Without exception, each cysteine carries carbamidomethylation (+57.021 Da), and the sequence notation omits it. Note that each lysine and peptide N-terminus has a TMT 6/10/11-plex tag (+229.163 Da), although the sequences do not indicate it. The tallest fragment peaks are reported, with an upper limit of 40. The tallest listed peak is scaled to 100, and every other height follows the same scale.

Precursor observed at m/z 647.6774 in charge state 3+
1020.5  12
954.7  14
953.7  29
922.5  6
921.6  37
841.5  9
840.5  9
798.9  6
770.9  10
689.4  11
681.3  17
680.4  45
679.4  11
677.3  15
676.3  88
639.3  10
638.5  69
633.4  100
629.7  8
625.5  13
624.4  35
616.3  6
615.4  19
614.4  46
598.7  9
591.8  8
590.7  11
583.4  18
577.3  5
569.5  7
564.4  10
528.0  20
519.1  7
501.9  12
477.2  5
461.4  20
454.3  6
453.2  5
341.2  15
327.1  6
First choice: SEMVPSCPFIYIIR (prob. 90%)
Modified residues: only the fixed ones; Mass error: +0.1 ppm; Intensity explained: 47%; Bonds covered: 5 of 13; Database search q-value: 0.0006; Taxon: Homo sapiens
Fragment ions:
564.4 y4
921.6 y7
461.4 y7++
633.4 y10++
577.3 b3
676.3 b4
1020.5 b7
689.4 b10++
770.9 b11++
501.9 b7-H2O++
680.4 b10-H2O++
677.3 b4 iso1
922.5 y7 iso1

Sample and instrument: Derived from Homo sapiens. The sample: fraction: 18. Protein cleavage by trypsin. These are CID spectra acquired on Orbitrap Fusion Lumos. Low-resolution MS/MS; allow 0.5 m/z on fragment masses.